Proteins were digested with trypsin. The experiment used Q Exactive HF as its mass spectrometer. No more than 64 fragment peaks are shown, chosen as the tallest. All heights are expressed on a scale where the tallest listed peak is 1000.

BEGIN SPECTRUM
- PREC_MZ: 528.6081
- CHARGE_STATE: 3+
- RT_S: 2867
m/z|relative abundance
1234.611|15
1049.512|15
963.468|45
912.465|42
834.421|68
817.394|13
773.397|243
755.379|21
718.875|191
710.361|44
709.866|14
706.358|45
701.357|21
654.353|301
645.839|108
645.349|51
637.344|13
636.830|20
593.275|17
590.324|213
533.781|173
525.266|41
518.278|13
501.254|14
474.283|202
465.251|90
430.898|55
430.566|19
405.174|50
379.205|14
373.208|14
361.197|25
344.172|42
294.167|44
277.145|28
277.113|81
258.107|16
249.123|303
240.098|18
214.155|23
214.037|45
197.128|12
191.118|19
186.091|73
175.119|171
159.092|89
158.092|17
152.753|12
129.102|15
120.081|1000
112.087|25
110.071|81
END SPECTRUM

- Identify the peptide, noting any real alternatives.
    FEQLHRPSDLWR, confident

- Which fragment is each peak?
  immonium H at 110.071, immonium R-NH3 at 112.087, immonium F at 120.081, y1-NH3 at 158.092, immonium W at 159.092, y1 at 175.119, int(EQ-H2O) at 240.098, a2 at 249.123, int(EQ) at 258.107, int(HR) at 294.167, y2-NH3 at 344.172, y2 at 361.197, b3 at 405.174, y7++ at 465.251, y3 at 474.283, y8-NH3++ at 525.266, y8++ at 533.781, y9++ at 590.324, y10-H2O++ at 645.349, y10-NH3++ at 645.839, y10++ at 654.353, y11-H2O++ at 709.866, y11-NH3++ at 710.361, y11++ at 718.875, y6-H2O at 755.379, y6 at 773.397, y7-NH3 at 912.465

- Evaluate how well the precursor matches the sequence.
  theoretical_mz=528.6074; error=+1.3 ppm.